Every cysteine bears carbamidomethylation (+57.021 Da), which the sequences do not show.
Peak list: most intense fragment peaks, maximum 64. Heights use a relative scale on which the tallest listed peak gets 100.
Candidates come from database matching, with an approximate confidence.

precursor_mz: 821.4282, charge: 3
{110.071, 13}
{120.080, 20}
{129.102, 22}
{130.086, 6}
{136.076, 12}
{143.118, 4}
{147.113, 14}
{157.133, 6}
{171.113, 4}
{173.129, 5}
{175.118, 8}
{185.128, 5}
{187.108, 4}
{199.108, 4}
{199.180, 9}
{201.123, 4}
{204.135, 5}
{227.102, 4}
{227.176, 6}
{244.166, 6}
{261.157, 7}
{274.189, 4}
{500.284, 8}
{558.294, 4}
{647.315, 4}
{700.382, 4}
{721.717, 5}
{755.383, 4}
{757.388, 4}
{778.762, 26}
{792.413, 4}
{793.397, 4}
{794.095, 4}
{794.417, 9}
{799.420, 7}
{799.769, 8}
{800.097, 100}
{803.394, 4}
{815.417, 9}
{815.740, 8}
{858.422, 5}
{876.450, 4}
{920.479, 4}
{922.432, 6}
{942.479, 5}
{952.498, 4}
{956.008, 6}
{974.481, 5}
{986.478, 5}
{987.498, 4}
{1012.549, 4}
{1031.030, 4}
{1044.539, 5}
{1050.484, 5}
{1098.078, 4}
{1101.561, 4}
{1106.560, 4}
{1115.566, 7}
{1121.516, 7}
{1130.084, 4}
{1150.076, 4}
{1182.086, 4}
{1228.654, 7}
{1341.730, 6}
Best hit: LADLM[Oxidation]ERDRLLLATM[Oxidation]EALNGGK
Confidence in the match: 0.90
PTMs: oxidation on M5 and oxidation on M15 | Formula: C103H180N30O35S2 | Calculated mass: 2461.2669 Da | Precursor error: -1.7 ppm | Intensity explained: 42% | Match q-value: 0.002 | Protein's organism: Mus musculus | Observed mass: 2461.263 Da
Fragment assignments: {"147.113": "y1", "204.135": "y2", "261.157": "y3", "721.717": "y19^3", "185.128": "b2", "952.498": "b16^2", "1044.539": "b18^2", "1101.561": "b19^2", "1130.084": "b20^2", "129.102": "y1-H2O", "130.086": "y1-NH3", "187.108": "y2-NH3", "1150.076": "b21-NH3^2", "157.133": "a2", "800.097": "precursor-CH4SO^3", "815.417": "precursor-H2O^3", "815.740": "precursor-NH3^3"}

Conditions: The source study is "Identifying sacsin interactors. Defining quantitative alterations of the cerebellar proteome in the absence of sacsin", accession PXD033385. The study's record names Homo sapiens and Mus musculus. Sample details: strain: C57BL/6; material: cerebellum; genotype: Sacs knockout; extract: whole tissue lysate (8 M urea); method: Orbitrap Exploris 480. Enzymatic digestion was performed using trypsin. These are HCD spectra.